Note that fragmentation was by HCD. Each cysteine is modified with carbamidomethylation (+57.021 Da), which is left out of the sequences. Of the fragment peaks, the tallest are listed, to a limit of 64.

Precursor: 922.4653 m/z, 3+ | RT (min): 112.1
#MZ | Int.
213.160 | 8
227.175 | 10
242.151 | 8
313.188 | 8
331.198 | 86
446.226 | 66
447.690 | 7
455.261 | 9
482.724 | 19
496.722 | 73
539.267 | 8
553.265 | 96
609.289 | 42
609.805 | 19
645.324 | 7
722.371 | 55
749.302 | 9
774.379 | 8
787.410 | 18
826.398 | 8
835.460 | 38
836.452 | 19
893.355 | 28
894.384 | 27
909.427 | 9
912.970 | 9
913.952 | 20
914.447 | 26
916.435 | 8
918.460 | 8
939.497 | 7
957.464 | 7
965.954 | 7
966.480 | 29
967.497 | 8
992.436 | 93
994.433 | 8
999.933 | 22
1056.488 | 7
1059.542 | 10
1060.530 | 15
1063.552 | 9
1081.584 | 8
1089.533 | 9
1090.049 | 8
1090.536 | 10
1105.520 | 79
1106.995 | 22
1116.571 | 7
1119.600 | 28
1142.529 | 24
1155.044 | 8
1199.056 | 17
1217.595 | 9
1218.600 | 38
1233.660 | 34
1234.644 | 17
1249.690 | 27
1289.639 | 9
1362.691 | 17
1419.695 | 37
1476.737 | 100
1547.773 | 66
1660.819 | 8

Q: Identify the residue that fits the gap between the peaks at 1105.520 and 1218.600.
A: Here the gap is 113.080, a match for leucine or isoleucine (L/I) with its residue mass of 113.084.

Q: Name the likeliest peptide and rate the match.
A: M[Oxidation]DSKGDVSGVLIAGGENGNIILYDPSK
Match confidence: 99%

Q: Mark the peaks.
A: int(VL) 213.16, int(LI) 227.18, int(IAG) 242.15, y3-H2O 313.19, y3 331.20, y4 446.23, b10(2+) 496.72, b11(2+) 553.27, y5 609.29, b12(2+) 609.81, b13(2+) 645.32, y6 722.37, y15(2+) 774.38, y7 835.46, b9 893.36, b19(2+) 909.43, b20-NH3(2+) 957.46, b20(2+) 965.95, b10 992.44, b11 1105.52, y10 1119.60, b12 1218.60, y11 1233.66, b13 1289.64, y12 1362.69, y13 1419.70, y14 1476.74, y15 1547.77

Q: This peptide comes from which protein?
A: Protein transport protein Sec31A (SEC31A, O94979), residues 79 to 105.

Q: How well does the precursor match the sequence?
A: Calculation gives m/z 922.4603, hence an error of +5.5 ppm.